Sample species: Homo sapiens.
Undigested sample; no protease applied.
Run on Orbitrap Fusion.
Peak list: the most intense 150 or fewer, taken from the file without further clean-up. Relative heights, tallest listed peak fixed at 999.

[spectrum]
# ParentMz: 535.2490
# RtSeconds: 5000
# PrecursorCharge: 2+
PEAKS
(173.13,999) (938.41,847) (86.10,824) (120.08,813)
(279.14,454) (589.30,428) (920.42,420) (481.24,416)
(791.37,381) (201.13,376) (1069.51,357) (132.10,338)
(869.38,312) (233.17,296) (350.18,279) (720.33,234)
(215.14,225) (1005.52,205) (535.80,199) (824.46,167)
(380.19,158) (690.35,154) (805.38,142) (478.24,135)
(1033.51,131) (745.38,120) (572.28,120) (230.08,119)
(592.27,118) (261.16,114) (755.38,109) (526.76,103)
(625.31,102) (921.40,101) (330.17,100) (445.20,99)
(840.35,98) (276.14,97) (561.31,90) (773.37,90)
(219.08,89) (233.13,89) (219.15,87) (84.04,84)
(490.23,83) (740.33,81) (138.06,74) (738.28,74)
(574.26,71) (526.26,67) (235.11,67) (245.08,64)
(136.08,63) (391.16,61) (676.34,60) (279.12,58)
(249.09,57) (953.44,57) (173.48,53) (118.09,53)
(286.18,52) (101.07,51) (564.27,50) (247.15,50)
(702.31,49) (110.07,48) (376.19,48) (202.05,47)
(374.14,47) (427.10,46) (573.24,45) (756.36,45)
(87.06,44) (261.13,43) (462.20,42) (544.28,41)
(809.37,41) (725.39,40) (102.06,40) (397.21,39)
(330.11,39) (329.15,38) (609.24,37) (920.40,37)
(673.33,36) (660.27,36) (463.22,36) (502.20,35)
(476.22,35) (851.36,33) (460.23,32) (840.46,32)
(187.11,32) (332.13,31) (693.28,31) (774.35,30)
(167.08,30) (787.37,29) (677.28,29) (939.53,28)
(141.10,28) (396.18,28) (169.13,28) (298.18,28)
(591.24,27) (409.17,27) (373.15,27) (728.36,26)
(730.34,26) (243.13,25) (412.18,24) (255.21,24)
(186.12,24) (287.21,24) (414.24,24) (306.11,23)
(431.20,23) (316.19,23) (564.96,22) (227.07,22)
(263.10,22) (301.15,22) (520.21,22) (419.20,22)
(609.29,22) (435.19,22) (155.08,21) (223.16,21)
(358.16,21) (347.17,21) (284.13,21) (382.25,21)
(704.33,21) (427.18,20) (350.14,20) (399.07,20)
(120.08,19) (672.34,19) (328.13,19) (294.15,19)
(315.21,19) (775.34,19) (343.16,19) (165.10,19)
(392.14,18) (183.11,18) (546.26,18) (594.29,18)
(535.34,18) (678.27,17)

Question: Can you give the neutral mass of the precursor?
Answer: 1068.483 Da, which is the difference m/z − 1.00728 multiplied by 2.

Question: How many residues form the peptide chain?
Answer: Its length is 9 residues.

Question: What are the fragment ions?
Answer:
mz,ion
84.04,immonium E-H2O
86.10,immonium L/I
101.07,immonium Q
102.06,immonium E
120.08,immonium F
132.10,y1
173.13,a2
183.11,b2-H2O
201.13,b2
215.14,y2-CH4SO
219.08,internal AM[Oxidation]
227.07,internal ED-H2O
235.11,internal DF-CO
243.13,internal LE
245.08,internal ED
261.13,y2-H2O
263.10,internal DF
276.14,internal FQ
279.14,y2
286.18,y3-CH4SO
330.17,b3
347.17,internal FQA
350.18,y3
358.16,internal LED
391.16,internal DFQ
414.24,y4-CH4SO
427.18,b4-H2O
445.20,b4
460.23,y4-H2O
462.20,internal DFQA
478.24,y4
520.21,internal EDFQ
561.31,y5-CH4SO
564.27,a5
574.26,b5-H2O
592.27,b5
625.31,y5
676.34,y6-CH4SO
702.31,b6-H2O
720.33,b6
740.33,y6
791.37,b7
805.38,y7-CH4SO
851.36,y7-H2O
869.38,y7
920.40,b8-H2O

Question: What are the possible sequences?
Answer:
1. SLEDFQAM[Oxidation]L [confident]
Looks chimeric with: FLDNVTTM[Oxidation]L (2+, m/z 535.27): b2 261.16, b3 376.19, y3 380.19, y4 481.24, b4 490.23, b5 589.30, b6 690.35